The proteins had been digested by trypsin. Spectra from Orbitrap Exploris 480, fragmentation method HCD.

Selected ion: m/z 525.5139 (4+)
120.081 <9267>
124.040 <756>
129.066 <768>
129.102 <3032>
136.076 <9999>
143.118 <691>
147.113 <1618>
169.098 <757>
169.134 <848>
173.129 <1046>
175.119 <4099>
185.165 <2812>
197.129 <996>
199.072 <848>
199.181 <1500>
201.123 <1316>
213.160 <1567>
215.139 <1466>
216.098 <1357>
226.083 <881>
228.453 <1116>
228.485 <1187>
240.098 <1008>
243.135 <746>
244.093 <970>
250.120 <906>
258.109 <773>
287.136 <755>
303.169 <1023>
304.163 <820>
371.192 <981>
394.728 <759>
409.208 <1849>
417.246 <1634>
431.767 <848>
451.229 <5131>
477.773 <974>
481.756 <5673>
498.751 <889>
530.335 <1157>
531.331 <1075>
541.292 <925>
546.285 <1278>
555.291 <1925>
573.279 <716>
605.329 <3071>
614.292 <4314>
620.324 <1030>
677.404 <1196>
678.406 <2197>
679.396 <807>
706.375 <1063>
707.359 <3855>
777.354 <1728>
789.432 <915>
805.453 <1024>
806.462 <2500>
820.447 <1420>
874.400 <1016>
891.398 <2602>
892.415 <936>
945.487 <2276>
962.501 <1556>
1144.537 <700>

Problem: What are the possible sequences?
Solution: HKQPALTADFVNYYFER, very high, 99%

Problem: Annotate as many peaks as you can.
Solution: 175.119 y1, 304.163 y2, 451.229 y3, 614.292 y4, 777.354 y5, 891.398 y6, 962.501 b9, 481.756 b9 2+, 555.291 b10 2+, 287.136 y2-NH3, 945.487 b9-NH3, 546.285 b10-H2O 2+, 169.098 int PA, 197.129 int LT-H2O, 215.139 int LT, 120.081 imm(F), 136.076 imm(Y)

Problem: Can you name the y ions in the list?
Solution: y1, y2, y3, y4, y5 and y6.